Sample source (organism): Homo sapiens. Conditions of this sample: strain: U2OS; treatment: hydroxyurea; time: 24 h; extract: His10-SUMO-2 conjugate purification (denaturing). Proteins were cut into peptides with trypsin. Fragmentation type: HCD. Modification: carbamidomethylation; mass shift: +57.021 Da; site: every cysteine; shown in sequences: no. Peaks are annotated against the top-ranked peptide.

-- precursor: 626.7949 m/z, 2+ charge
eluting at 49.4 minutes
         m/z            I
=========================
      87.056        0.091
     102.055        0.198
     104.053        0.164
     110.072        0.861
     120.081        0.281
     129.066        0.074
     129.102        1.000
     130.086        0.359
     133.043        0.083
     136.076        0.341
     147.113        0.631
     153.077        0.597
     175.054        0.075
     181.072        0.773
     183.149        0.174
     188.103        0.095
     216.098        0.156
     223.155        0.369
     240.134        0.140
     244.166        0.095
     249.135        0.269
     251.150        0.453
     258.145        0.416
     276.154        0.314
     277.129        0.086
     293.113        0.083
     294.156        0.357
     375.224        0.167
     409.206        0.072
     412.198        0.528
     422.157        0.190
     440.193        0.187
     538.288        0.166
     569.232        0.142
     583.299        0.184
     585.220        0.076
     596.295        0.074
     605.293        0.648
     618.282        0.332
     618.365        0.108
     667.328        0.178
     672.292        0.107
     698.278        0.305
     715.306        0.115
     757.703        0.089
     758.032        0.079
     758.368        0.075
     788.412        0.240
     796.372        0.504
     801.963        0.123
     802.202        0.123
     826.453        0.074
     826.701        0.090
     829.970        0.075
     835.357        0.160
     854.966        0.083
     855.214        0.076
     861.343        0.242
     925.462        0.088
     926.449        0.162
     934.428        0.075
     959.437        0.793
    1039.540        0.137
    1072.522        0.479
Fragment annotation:
- 102.055: immonium E
- 110.072: immonium H
- 129.102: y1-H2O
- 130.086: y1-NH3
- 136.076: immonium Y
- 147.113: y1
- 153.077: a1
- 181.072: b1
- 258.145: y2-H2O
- 276.154: y2
- 293.113: int YE
- 294.156: b2
- 375.224: y3
- 422.157: int YEE
- 538.288: y4
- 585.220: int YEEY
- 618.282: parent-NH3^2
- 667.328: y5
- 715.306: b5
- 796.372: y6
- 959.437: y7
- 1072.522: y8
Ranking: {"(carb)-HLYEEYVEK": "99%"}
Calculated monoisotopic mass: 1251.5772 Da
Bonds covered: 8 of 8